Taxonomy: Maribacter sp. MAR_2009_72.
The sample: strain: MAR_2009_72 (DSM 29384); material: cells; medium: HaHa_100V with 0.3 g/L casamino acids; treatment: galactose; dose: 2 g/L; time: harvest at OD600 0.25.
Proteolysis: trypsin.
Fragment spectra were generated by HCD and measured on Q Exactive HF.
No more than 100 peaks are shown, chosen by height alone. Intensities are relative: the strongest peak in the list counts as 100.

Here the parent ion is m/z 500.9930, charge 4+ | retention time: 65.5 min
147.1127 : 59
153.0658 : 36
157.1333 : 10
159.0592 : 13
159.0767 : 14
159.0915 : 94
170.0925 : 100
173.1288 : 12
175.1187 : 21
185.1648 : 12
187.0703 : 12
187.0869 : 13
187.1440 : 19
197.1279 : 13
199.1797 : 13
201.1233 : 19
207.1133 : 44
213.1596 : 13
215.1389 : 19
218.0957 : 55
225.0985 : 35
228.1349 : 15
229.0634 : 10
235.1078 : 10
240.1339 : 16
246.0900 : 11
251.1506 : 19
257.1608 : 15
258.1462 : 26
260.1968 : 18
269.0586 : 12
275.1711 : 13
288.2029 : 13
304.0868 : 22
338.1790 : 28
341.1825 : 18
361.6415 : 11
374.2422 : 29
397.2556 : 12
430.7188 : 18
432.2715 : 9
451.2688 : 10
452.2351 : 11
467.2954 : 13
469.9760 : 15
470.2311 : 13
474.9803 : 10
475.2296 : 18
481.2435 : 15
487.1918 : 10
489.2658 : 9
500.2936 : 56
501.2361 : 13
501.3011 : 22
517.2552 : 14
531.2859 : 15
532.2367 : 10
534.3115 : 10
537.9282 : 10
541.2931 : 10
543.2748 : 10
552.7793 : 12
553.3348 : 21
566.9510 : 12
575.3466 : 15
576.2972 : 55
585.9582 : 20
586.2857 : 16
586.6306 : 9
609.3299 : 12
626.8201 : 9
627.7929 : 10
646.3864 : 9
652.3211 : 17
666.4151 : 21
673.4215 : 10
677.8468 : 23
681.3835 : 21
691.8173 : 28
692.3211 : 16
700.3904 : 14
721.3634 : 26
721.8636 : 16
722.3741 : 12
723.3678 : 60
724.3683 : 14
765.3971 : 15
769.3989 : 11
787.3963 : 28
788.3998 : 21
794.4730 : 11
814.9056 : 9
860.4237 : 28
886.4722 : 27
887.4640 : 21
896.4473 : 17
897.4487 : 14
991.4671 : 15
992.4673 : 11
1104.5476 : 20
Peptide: NMGAWSHLLMHFSDVQK
Confidence: 0.99
PTMs: none; Chemical formula: C89H133N25O24S2; Calculated monoisotopic mass: 1999.9397 Da; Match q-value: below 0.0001; Neutral mass: 1999.943 Da; Residues whose order the peaks leave open: N1-M2, H7-L8
Fragment matches: 147.1127: y1 | 159.0915: imm W | 218.0957: a2 | 229.0634: b2-NH3 | 246.0900: b2 | 257.1608: y2-H2O | 258.1462: y2-NH3 | 275.1711: y2 | 338.1790: internal SHL | 374.2422: y3 | 430.7188: y7(2+) | 451.2688: internal SHLL | 452.2351: y11(3+) | 481.2435: y12(3+) | 487.1918: internal HFSD | 489.2658: y4 | 543.2748: y13(3+) | 552.7793: y9(2+) | 566.9510: y14(3+) | 576.2972: y5 | 585.9582: y15(3+) | 677.8468: y11(2+) | 721.3634: y12(2+) | 721.8636: y12(2+) 13C | 723.3678: y6 | 724.3683: y6 13C | 860.4237: y7 | 991.4671: y8 | 992.4673: y8 13C | 1104.5476: y9